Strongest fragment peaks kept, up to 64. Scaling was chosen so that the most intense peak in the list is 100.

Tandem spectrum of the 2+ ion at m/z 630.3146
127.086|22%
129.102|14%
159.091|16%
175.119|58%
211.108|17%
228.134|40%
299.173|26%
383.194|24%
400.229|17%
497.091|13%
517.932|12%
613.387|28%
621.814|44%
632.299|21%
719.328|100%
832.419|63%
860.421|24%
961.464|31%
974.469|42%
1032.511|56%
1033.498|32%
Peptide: LNAEISGEAAER, probability 99%
Chemical formula: C51H86N16O21
Monoisotopic mass: 1258.6153 Da
Precursor error: -0.6 ppm
Organism: Caenorhabditis elegans
Peak annotations: 719.33 [y7]; 832.42 [y8]; 175.12 [y1]; 1032.51 [y10]; 228.13 [b2]; 961.46 [y9]; 299.17 [b3]; 632.30 [y6]; 211.11 [b2-NH3]

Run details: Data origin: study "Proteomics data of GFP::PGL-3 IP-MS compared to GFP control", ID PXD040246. Organism(s): Caenorhabditis elegans. Embryo extracts incubated with GFP-Trap beads, washed, boiled in SDS buffer, SDS-PAGE and in-gel digestion; nanoLC (C18, 73-min gradient) on Orbitrap Exploris 480 with FAIMS Pro (CV -45/-65), DDA, label-free quantification. Sample conditions: material: embryos; treatment: heat stress (26 °C); extract: GFP-Trap immunoprecipitation. Digestion protease: trypsin. Spectra were recorded on Orbitrap Exploris 480 using HCD fragmentation.